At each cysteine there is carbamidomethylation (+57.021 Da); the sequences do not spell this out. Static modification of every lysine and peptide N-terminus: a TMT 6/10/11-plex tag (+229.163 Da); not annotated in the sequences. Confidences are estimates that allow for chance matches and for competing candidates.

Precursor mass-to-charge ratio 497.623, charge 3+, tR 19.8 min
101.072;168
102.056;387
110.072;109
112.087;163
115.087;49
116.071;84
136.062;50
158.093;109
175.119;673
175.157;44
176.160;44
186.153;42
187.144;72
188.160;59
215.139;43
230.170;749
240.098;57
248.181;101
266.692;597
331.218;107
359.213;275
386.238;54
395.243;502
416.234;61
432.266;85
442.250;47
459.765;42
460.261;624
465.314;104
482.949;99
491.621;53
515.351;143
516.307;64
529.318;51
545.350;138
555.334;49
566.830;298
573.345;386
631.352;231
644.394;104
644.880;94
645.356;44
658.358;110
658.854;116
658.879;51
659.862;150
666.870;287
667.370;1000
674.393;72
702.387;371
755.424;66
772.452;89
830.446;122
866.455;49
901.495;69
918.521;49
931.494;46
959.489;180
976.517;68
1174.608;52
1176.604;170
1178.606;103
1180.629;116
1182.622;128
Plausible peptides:
* ETIEQEKR	near certain, 99%
Formula: C58[13C]8H113N15[15N]2O21
Theoretical neutral mass: 1489.8506 Da
Explained intensity: 64%
From protein: Thymosin beta-10 (TMSB10, P63313)
Precursor neutral mass: 1489.847 Da
Marked peaks:
175.119 y1
266.692 y2++
395.243 y4++
918.521 y5
459.765 y5++
516.307 y6++
566.830 y7++
359.213 b1
460.261 b2
573.345 b3
702.387 b4
830.446 b5
959.489 b6
658.879 b7++
158.093 y1-NH3
515.351 y2-NH3
644.394 y3-NH3
772.452 y4-NH3
386.238 y4-H2O++
901.495 y5-NH3
442.250 b2-H2O
555.334 b3-H2O
432.266 a2
545.350 a3
674.393 a4
931.494 a6
491.621 p-H2O+++
187.144 internal-TI-CO
215.139 internal-TI
101.072 immonium Q
102.056 immonium E
112.087 immonium R-NH3
230.170 whole tag

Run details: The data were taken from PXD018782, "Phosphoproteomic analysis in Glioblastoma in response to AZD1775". Organism(s): Homo sapiens. Proteins were digested with trypsin. Ions fragmented via HCD.